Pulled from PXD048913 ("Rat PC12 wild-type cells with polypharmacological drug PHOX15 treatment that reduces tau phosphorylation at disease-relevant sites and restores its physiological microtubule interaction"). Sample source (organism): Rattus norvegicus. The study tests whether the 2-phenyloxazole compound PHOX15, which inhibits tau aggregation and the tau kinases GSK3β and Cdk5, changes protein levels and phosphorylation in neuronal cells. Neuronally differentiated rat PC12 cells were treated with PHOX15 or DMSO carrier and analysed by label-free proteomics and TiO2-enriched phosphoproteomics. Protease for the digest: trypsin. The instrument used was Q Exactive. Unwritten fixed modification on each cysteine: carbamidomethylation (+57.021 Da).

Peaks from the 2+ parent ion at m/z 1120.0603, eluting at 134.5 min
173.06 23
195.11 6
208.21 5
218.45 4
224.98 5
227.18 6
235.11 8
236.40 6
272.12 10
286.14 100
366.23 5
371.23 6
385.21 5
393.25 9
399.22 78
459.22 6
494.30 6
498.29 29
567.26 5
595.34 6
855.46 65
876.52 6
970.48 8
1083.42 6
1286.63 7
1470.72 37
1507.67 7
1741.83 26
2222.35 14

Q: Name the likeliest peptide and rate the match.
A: [Carbamyl]-EILVGDVGQTVDDPYTTFVK - 90%

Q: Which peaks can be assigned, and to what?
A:
y3 +FVK 393.25
y4 +T 494.30
y5 +T 595.34
y7 +PY 855.46
y8 +D 970.48
y13 1470.72
y16 +GDV 1741.83
b1 +[Carbamyl]-E 173.06
b2 +I 286.14
b3 +L 399.22
b4 +V 498.29
a3 371.23
int IL 227.18
int VGD 272.12
int LVGD 385.21

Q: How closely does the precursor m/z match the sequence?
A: By calculation the m/z is 1120.0601, which means an error of +0.2 ppm.

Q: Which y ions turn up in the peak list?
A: y3, y4, y5, y7, y8, y13 and y16.